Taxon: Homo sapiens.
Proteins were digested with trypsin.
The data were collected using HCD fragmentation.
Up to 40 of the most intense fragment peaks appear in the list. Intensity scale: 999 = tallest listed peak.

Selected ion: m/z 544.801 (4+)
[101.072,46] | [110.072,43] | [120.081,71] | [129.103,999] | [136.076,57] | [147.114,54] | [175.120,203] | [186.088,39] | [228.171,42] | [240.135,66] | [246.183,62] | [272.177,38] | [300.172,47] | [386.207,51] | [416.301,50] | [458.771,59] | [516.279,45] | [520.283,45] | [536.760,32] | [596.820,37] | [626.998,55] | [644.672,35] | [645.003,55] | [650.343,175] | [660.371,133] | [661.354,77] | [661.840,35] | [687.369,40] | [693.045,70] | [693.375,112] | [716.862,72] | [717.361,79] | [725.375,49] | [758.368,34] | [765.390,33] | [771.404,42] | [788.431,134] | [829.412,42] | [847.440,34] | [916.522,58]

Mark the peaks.
175.12  y1
650.34  y16³⁺
788.43  y6
660.37  y5
693.38  y17³⁺ M+1
717.36  y11-NH3²⁺ M+1
661.35  y10²⁺
716.86  y11-NH3²⁺
120.08  F immonium
693.05  y17³⁺
458.77  y7²⁺
916.52  y7
386.21  y6-NH3²⁺
416.30  y3
725.38  y11²⁺
101.07  Q immonium
771.40  y6-NH3
228.17  b2
596.82  y9²⁺

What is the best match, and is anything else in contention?
VKANSVKQEFEKQDELKR (0.99)

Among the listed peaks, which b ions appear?
b2.